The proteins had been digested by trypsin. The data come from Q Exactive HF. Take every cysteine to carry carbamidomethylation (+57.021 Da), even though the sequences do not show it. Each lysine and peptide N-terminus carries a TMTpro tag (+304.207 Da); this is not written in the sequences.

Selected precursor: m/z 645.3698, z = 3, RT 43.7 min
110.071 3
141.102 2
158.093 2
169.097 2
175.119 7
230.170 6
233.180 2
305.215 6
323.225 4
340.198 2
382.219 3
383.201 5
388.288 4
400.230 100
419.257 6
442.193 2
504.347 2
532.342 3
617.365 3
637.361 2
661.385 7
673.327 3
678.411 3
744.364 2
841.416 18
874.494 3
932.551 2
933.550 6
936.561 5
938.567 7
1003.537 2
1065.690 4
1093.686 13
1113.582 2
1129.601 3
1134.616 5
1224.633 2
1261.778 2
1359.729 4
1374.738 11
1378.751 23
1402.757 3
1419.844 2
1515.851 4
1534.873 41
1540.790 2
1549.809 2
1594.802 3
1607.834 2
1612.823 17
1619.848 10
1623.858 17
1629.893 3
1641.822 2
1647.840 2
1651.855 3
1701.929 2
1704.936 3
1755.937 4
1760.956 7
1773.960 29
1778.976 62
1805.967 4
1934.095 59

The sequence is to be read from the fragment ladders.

Precursor m/z = 645.3698, charge = 3+, neutral mass = 1933.088 Da.

y ladder, starting at 19.018 for water plus a proton, read from the C-terminus:
y1 175.119: +156.101 = R
y 400.230: +225.111 = a gap that may be P + Q (this step gives no order)
y 673.327: +273.097 = a gap that may be C(+57.02) + L/I, or S + W (this step gives no order)
y 744.364: +71.037 = A
y 841.416: +97.052 = P
y 1402.757: +561.341 = a gap that may be E + K(+304.21) (this step gives no order)
y 1515.851: +113.094 = L/I
Final y -> MH+: 418.24 = N with the terminal +304.21

Stepping through the b ions from the N-terminus, beginning from a proton (1.007):
b1 419.257: +418.250 = N with the terminal +304.21
b2 532.342: +113.085 = L/I
b3 661.385: +129.043 = E
b4 1093.686: +432.301 = K(+304.21)
b6 1261.778: +168.092 = a gap that may be A + P (this step gives no order)
b8 1419.844: +158.066 = a gap that may be A + S, or G + T (this step gives no order)
b9 1534.873: +115.029 = D

Reading, N- to C-terminus: NLEKPA[158.066 Da]D[225.111 Da]R (unresolved stretches are given as masses). I and L are not distinguished.

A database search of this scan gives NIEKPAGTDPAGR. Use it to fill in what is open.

158.066 Da is GT, whose residues add up to 158.069.
225.111 Da is PAG, whose residues add up to 225.111.
Its calculated mass is 1933.088 Da, and the precursor gives 1933.088.

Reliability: very high
Marked peaks: 158.093 = y1-NH3 | 175.119 = y1 | 305.215 = whole tag | 382.219 = y4-H2O | 383.201 = y4-NH3 | 400.230 = y4 | 419.257 = b1 | 442.193 = PAGTD internal | 504.347 = a2 | 532.342 = b2 | 637.361 = y10 2+ | 661.385 = b3 | 673.327 = y7 | 744.364 = y8 | 841.416 = y9 | 1065.690 = a4 | 1093.686 = b4 | 1261.778 = b6 | 1402.757 = y11 | 1419.844 = b8 | 1515.851 = y12 | 1534.873 = b9 | 1934.095 = p